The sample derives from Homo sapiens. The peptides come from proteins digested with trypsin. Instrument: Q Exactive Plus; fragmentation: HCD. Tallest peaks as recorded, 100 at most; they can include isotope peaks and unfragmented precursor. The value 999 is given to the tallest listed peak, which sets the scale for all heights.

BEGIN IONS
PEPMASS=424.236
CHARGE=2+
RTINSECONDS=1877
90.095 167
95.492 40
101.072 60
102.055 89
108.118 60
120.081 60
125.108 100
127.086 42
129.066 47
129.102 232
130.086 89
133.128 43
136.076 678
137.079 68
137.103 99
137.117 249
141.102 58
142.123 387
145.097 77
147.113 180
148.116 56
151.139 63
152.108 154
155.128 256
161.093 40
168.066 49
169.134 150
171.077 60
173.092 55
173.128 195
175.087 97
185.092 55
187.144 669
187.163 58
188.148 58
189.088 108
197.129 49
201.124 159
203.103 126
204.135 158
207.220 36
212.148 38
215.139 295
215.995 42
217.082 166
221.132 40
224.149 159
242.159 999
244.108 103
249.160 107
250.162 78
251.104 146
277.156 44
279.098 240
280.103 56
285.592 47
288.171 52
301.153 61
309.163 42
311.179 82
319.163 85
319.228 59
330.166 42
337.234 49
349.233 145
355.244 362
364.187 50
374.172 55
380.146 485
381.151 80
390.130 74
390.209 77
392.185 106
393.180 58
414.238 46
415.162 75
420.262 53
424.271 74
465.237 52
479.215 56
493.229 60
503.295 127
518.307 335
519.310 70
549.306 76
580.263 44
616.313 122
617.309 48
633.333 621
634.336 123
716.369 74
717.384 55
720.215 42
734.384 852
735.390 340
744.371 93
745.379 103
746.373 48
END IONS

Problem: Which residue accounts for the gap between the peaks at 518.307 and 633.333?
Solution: The spacing of 115.026 matches aspartate (D), whose residue mass is 115.027.

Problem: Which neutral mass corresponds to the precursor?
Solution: 846.457 Da, i.e. (m/z − 1.00728) × 2.

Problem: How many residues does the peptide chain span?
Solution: 7 residues in total.

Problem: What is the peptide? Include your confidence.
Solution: LTDYISK[Label:13C(6)15N(2)]
Match confidence: firm, 99%

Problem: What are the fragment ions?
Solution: 155.128 y1, 242.159 y2, 355.244 y3, 518.307 y4, 633.333 y5, 734.384 y6, 215.139 b2, 330.166 b3, 493.229 b4, 137.117 y1-H2O, 224.149 y2-H2O, 337.234 y3-H2O, 616.313 y5-NH3, 716.369 y6-H2O, 197.129 b2-H2O, 187.144 a2, 465.237 a4, 173.128 internal IS-CO, 189.088 internal TD-CO, 201.124 internal IS, 217.082 internal TD, 249.160 internal YI-CO, 251.104 internal DY-CO, 277.156 internal YI, 279.098 internal DY, 364.187 internal YIS, 380.146 internal TDY, 392.185 internal DYI, 479.215 internal DYIS, 136.076 Y immonium, 137.079 Y immonium 13C, 188.148 a2 13C, 280.103 internal DY 13C, 381.151 internal TDY 13C, 519.310 y4 13C, 634.336 y5 13C, 735.390 y6 13C

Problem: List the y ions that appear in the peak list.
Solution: y1, y2, y3, y4, y5 and y6.

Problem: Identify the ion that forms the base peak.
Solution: The annotation at m/z 242.159 is y2, which stands for the last 2 residues (SK), charge 1+.

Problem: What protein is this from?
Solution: PRA1 family protein 3 (ARL6IP5, O75915), residues 179 to 185.